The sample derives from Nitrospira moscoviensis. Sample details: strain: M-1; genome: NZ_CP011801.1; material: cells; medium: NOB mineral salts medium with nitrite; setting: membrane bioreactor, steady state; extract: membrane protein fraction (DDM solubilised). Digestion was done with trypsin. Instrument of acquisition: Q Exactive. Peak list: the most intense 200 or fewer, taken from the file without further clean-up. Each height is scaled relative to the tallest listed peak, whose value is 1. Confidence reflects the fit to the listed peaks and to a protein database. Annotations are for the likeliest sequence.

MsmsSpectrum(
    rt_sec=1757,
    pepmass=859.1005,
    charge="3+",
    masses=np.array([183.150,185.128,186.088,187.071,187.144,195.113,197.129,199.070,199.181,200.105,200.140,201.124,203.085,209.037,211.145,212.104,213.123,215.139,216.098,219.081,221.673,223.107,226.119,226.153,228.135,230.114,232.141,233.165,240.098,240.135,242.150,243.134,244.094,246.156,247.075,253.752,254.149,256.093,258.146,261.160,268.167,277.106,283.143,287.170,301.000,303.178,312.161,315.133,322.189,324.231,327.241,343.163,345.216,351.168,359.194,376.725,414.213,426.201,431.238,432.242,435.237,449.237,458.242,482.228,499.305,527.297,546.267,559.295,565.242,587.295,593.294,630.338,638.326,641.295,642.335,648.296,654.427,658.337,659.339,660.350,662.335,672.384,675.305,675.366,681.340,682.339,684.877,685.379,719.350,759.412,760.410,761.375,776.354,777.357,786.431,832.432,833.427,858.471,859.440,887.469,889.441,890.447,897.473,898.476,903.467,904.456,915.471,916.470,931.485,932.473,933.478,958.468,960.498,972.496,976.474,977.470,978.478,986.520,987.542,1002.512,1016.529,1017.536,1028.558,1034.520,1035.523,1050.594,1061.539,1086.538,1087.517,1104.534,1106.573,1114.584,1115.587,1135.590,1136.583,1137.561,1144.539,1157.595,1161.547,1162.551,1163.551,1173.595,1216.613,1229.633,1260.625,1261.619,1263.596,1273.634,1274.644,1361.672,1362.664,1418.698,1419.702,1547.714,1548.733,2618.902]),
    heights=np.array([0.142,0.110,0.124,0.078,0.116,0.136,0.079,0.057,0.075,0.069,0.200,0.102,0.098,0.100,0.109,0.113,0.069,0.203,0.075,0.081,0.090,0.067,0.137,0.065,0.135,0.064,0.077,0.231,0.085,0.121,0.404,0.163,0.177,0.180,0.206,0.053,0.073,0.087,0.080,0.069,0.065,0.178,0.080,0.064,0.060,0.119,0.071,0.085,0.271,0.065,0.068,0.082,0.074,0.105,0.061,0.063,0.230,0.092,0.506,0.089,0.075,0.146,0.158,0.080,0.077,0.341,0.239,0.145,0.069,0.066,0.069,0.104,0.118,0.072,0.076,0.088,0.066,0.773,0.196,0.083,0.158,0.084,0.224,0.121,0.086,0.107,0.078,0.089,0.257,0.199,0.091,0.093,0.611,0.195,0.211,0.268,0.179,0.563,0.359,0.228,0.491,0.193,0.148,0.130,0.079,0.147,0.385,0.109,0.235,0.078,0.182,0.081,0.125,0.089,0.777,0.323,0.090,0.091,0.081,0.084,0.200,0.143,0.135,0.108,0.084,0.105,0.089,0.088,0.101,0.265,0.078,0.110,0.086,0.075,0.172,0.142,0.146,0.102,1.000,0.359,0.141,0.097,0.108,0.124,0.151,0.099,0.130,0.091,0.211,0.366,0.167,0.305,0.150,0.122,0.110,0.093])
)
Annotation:
y2 303.18
y3 431.24
y4 546.27
y5 675.31
y6 776.35
y7 889.44
y8 976.47
y9 1104.53
y10 1161.55
y11 1274.64
y12 1361.67
y12(2+) 681.34
y13 1418.70
y14 1547.71
b3 414.21
b4 527.30
b5 658.34
b6 786.43
b7 915.47
b7(2+) 458.24
b8 1028.56
b9 1157.60
y8-H2O 958.47
y9-H2O 1086.54
y9-NH3 1087.52
y10-NH3 1144.54
y20-NH3(2+) 1137.56
b7-H2O 897.47
b7-H2O(2+) 449.24
b11-H2O(2+) 642.34
a5 630.34
int(GQ) 186.09
int(EG) 187.07
int(LT-CO) 187.14
int(LT-H2O) 197.13
int(SL) 201.12
int(LT) 215.14
int(QS) 216.10
int(KE-H2O) 240.14
int(EI) 243.13
int(DQ) 244.09
int(KE) 258.15
y3 M+1 432.24
b5 M+1 659.34
y6 M+1 777.36
y7 M+1 890.45
b7-H2O M+1 898.48
b7 M+1 916.47
y8 M+1 977.47
y8 M+2 978.48
y10 M+1 1162.55
y10 M+2 1163.55
y12 M+1 1362.66
y13 M+1 1419.70
Best match: RQEIMKEIEGSLGQSLTEDQQR (prob. 99%)
Modified residues: none; Chemical formula: C105H179N33O40S; Theoretical neutral mass: 2574.2708 Da; Precursor error: +3.5 ppm; Backbone bonds with an ion: 18 of 21; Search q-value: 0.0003; From protein: DnaK suppressor protein (Modular protein) (dksA, A0A0K2G9N8); Residues: 71-92; Protein's organism: Nitrospira moscoviensis; Precursor neutral mass: 2574.280 Da; Stretches of unproven order: R1-E3, Q21-R22